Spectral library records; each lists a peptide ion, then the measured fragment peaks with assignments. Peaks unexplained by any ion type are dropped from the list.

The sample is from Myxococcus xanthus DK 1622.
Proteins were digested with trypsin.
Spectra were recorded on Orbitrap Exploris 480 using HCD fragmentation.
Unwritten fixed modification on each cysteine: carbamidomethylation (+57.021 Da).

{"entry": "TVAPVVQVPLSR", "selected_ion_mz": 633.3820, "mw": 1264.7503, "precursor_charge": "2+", "MZ": [254.150, 262.152, 268.166, 272.161, 296.197, 298.176, 327.203, 350.211, 351.203, 367.235, 369.213, 399.745, 424.256, 426.269, 449.280, 450.272, 455.261, 468.282, 472.288, 489.291, 497.806, 523.324, 524.811, 533.325, 549.339, 567.354, 571.357, 681.409, 682.395, 695.414, 699.416, 781.458, 798.484, 897.552, 994.605, 1065.643], "I": [2, 2, 18, 24, 15, 1, 4, 1, 2, 8, 4, 4, 12, 1, 1, 3, 3, 4, 55, 3, 100, 10, 1, 42, 1, 2, 30, 2, 4, 1, 60, 1, 75, 24, 94, 36], "annotation": ["b3-H2O", "y2", "internal VAP", "b3", "internal PVV", "internal PLS", "internal VVQ", "y6^2", "b4-H2O", "internal VAPV", "b4", "y7^2", "internal PVVQ", "internal VVQV", "y8^2", "b5-H2O", "y4-NH3", "b5", "y4", "y9-NH3^2", "y9^2", "internal PVVQV", "y10-NH3^2", "y10^2", "b6-H2O", "b6", "y5", "y6-H2O", "y6-NH3", "b7", "y6", "y7-NH3", "y7", "y8", "y9", "y10"]}
Reliability: 99%

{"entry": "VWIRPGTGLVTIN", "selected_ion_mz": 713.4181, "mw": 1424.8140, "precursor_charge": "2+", "MZ": [258.163, 286.155, 330.172, 347.195, 399.240, 482.282, 490.788, 540.323, 555.335, 581.845, 582.342, 590.854, 867.488, 980.571, 1051.644, 1079.628, 1140.677, 1162.671, 1163.674, 1180.692], "I": [21, 56, 7, 13, 6, 6, 23, 7, 49, 12, 71, 11, 14, 47, 14, 29, 7, 17, 100, 25], "annotation": ["a2", "b2", "y3-NH3", "y3", "b3", "b9-NH3^2", "b9^2", "b10^2", "b4", "b11-H2O^2", "b11-NH3^2", "b11^2", "b8", "b9", "a10", "b10", "y11", "b11-H2O", "b11-NH3", "b11"]}
Reliability: 90%

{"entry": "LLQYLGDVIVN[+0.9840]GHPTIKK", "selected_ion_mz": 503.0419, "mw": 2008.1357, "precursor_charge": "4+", "MZ": [264.136, 272.126, 275.209, 277.154, 286.140, 292.131, 293.701, 310.115, 328.187, 353.218, 355.234, 362.230, 385.209, 390.741, 405.214, 409.182, 439.249, 448.254, 488.781, 490.306, 497.788, 518.298, 545.325, 554.329, 568.384, 586.393, 603.865, 631.386, 661.372, 688.409, 689.892, 780.472, 803.429, 877.497, 885.483, 895.499, 902.503, 994.570], "I": [3, 9, 8, 5, 5, 3, 3, 9, 3, 4, 27, 4, 4, 21, 5, 10, 13, 74, 15, 6, 100, 19, 5, 30, 3, 34, 5, 8, 3, 3, 7, 8, 27, 3, 3, 39, 13, 12], "annotation": ["internal QY-CO", "internal GDV", "y2", "internal YL", "internal LGD", "internal QY", "y5^2", "internal N[+0.9840]GH", "internal DVI", "y6-H2O^2", "b3", "y6^2", "internal LGDV", "y7^2", "internal LQY", "internal VN[+0.9840]GH", "y8-H2O^2", "y8^2", "y9-H2O^2", "a4", "y9^2", "b4", "y10-H2O^2", "y10^2", "y5-H2O", "y5", "y11^2", "b5", "y12^2", "b6", "y13^2", "y7", "b7", "y8-H2O", "b8-NH3", "y8", "b8", "y9"]}
Reliability: 99%